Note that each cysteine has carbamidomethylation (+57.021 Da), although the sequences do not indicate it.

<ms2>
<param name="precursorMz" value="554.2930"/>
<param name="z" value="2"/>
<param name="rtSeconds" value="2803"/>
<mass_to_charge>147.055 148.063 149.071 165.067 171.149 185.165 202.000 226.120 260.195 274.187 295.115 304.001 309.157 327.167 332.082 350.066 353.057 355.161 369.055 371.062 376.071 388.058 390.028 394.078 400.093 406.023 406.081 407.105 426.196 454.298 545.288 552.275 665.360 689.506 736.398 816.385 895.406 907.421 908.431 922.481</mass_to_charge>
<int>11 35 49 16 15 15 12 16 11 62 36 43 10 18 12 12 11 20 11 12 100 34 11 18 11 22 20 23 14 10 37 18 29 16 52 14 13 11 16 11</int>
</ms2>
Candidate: QGSVALYDVR [secure]
Modifications: none; Molecular formula: C48H78N14O16; Monoisotopic mass: 1106.5720 Da; Precursor mass error: -0.5 ppm; Intensity explained: 27%; Backbone bonds with an ion: 4 of 9; Protein's organism: Danio rerio; Order taken from the database: Q1-V4, Y7-D8, V9-R10
Fragment annotation:
274.187: y2
355.161: b4-NH3
426.196: b5-NH3
545.288: p-H2O²⁺
552.275: y4
665.360: y5
736.398: y6
816.385: b8-H2O

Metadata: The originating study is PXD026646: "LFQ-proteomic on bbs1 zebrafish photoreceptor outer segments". Organism(s): Danio rerio. Peptides were produced with trypsin as the protease. Instrument used: Q Exactive HF. Fragmentation used: HCD.